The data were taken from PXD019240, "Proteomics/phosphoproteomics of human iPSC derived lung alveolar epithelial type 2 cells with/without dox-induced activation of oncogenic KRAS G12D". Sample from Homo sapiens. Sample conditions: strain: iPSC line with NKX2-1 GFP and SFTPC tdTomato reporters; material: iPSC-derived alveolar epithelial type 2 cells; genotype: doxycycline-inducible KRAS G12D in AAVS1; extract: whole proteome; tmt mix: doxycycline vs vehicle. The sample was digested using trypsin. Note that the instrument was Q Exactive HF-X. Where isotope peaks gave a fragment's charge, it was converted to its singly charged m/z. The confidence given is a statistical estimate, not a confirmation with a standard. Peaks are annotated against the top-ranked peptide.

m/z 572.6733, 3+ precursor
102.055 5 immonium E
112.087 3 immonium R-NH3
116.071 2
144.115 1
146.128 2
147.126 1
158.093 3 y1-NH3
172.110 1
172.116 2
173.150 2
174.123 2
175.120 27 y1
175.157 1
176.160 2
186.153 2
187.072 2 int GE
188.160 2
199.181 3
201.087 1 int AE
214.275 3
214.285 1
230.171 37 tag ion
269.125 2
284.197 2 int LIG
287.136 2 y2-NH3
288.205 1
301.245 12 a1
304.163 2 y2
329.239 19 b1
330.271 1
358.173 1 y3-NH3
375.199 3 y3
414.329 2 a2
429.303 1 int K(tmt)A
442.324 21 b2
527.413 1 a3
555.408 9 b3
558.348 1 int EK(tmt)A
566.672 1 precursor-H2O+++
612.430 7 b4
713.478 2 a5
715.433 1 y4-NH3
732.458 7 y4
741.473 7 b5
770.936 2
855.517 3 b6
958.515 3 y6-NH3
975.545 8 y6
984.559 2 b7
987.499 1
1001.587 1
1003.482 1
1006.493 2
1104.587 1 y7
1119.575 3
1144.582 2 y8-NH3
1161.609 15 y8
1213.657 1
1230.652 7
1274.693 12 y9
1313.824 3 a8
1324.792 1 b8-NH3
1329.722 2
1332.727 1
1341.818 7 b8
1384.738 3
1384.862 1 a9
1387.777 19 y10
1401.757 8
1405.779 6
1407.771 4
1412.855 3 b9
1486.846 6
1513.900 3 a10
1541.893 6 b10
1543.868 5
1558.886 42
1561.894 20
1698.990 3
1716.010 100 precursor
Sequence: (tmt)-VLIGENEK(tmt)AER
Conf.: 99%
Lower-ranked matches: none in contention
PTMs: a TMT 6/10/11-plex tag on the N-terminus and a TMT 6/10/11-plex tag on K8
Elemental formula: C69[13C]8H132N18[15N]2O23
Error: -0.2 ppm
Explained intensity: 71%
Backbone bonds with an ion: 10 of 10
Protein: Double-stranded RNA-specific adenosine deaminase (ADAR, P55265)
Residues: 791-801
Taxon: Homo sapiens
Neutral mass: 1714.998 Da
Order taken from the database: none